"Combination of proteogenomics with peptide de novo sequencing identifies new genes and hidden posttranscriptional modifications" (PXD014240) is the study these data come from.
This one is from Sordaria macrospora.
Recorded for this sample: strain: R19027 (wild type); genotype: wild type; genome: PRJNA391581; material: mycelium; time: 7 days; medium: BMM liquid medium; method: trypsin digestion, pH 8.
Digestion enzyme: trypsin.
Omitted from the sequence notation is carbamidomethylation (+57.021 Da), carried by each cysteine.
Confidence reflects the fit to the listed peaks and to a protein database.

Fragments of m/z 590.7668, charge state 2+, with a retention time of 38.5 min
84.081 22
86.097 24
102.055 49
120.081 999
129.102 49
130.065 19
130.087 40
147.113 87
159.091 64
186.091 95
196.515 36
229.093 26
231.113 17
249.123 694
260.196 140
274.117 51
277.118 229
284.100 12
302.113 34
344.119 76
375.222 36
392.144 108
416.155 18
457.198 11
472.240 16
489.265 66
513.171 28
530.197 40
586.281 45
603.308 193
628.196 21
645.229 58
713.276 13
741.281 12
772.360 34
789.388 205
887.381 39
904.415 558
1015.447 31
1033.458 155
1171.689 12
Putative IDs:
* FEDWNNDLK	very strong, 99%
Elemental formula: C53H73N13O18
Precursor error: -0.5 ppm
From protein: Uncharacterized protein (SMACR_08016, A0A8S8ZWG8)
Residues: 562-570
Protein's organism: Sordaria macrospora
Order taken from the database: none
Identified fragments: 120.081 imm. F, 249.123 a2, 904.415 y7, 277.118 b2, 789.388 y6, 603.308 y5, 1033.458 y8, 260.196 y2, 392.144 b3, 147.113 y1, 344.119 internal NND, 489.265 y4, 159.091 imm. W, 274.117 internal DW-CO, 102.055 imm. E, 129.102 y1-H2O, 586.281 y5-NH3, 130.087 y1-NH3, 530.197 internal DWNN, 887.381 y7-NH3, 375.222 y3, 772.360 y6-NH3, 302.113 internal DW, 1015.447 y8-H2O, 229.093 internal NN, 86.097 imm. L/I, 84.081 imm. K-NH3, 416.155 internal DWN, 472.240 y4-NH3